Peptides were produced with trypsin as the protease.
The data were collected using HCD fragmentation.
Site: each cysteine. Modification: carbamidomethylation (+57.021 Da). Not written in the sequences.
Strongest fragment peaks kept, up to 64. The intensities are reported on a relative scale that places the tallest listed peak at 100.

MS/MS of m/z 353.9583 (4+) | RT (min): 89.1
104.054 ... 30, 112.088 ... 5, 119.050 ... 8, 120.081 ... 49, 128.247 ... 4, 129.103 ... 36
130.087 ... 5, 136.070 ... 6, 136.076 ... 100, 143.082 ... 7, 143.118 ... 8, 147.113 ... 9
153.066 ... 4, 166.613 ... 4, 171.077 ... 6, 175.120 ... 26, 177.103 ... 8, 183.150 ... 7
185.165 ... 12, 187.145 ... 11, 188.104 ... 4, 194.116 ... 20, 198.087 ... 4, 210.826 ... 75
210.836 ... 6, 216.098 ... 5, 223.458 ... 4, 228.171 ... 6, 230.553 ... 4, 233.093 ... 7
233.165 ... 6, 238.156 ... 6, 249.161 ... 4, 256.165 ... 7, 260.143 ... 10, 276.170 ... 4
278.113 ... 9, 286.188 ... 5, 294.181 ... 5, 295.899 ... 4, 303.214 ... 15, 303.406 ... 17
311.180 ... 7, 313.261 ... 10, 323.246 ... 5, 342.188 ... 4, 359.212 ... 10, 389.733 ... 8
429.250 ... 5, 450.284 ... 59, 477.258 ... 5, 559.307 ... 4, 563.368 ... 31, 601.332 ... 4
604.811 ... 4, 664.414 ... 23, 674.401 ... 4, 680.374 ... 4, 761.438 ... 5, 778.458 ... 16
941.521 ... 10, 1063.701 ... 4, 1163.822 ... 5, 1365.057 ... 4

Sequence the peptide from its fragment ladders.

Precursor m/z 353.9583, charge 4+, neutral mass 1411.804 Da.

Reading the y ions from the C-terminus, with water plus a proton (19.018) as the start:
y1 175.120: +156.102 = R
y2 303.214: +128.094 = K
y3 450.284: +147.070 = F
y4 563.368: +113.084 = L/I
y5 664.414: +101.046 = T
y6 778.458: +114.044 = N
y7 941.521: +163.063 = Y
Delta (MH+ - last y): 471.29 = a gap, left open

b series | from N-terminus | start H+ (1.007):
b2 260.143: +259.136 = a gap that could be K + M
b3 359.212: +99.069 = V

Given the precursor mass, the b ion at 359.212 and the y ion at 941.521 break bonds that are 113.09 apart: L/I

Combined: {259.136}VLYNTLFKR. These steps give only the mass of each gap. Leu and Ile weigh the same, so both are written L.

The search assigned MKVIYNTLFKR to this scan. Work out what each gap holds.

MK accounts for the 259.136 gap (calc. 259.135).
Calculated mass 1411.801 Da; observed 1411.804 Da.

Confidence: 0.99
Assignments: 175.120 is y1, 303.214 is y2, 450.284 is y3, 563.368 is y4, 664.414 is y5, 778.458 is y6, 389.733 is y6++, 941.521 is y7, 260.143 is b2, 359.212 is b3, 286.188 is y2-NH3, 761.438 is y6-NH3, 342.188 is b3-NH3, 188.104 is internal NT-CO, 198.087 is internal NT-H2O, 216.098 is internal NT, 228.171 is internal KV, 276.170 is internal FK, 278.113 is internal YN, 104.054 is M immonium, 112.088 is R-NH3 immonium, 120.081 is F immonium, 136.076 is Y immonium